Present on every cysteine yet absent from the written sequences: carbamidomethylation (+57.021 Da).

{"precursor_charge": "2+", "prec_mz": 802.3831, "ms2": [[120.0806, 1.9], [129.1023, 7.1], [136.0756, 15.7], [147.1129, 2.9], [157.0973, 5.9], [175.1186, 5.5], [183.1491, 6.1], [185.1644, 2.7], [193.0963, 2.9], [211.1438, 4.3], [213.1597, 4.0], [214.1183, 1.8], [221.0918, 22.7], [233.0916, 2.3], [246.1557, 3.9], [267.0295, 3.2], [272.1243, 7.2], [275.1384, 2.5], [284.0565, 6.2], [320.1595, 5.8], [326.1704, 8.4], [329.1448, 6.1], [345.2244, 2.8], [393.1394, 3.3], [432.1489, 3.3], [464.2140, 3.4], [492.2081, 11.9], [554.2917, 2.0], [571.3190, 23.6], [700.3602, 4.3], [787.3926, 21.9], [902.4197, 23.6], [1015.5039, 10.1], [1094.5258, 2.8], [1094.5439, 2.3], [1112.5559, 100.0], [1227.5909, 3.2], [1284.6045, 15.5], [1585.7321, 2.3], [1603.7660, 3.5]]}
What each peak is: 129.10 (int. GV-CO), 136.08 (immonium Y), 157.10 (int. GV), 175.12 (y1), 183.15 (int. PL-CO), 193.10 (a2), 211.14 (int. PL), 214.12 (int. GVG), 221.09 (b2), 246.16 (y2), 272.12 (int. VGD), 320.16 (b3), 326.17 (int. DPL), 329.14 (int. GVGD), 345.22 (y3), 464.21 (a5), 492.21 (b5), 554.29 (y5-NH3), 571.32 (y5), 700.36 (y6), 787.39 (y7), 902.42 (y8), 1015.50 (y9), 1094.54 (y10-H2O), 1112.56 (y10), 1227.59 (y11), 1284.60 (y12), 1603.77 (precursor)
Hits:
1) YGVGDPLDSEPEVAR | 99%
Molecular formula: C69H106N18O26; Calculated monoisotopic mass: 1602.7526 Da; Share of listed intensity explained: 90%; Protein: Titin isoform X1 (ttn.1, A0AC58GHJ4); Protein's organism: Danio rerio; Measured neutral mass: 1602.752 Da; Residues whose order the peaks leave open: Y1-G2, P11-E12

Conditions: The sample derives from Danio rerio. The digestion used trypsin. MS/MS acquired on Q Exactive. Processing: isotope clusters collapsed and converted to charge 1; other peaks left as measured.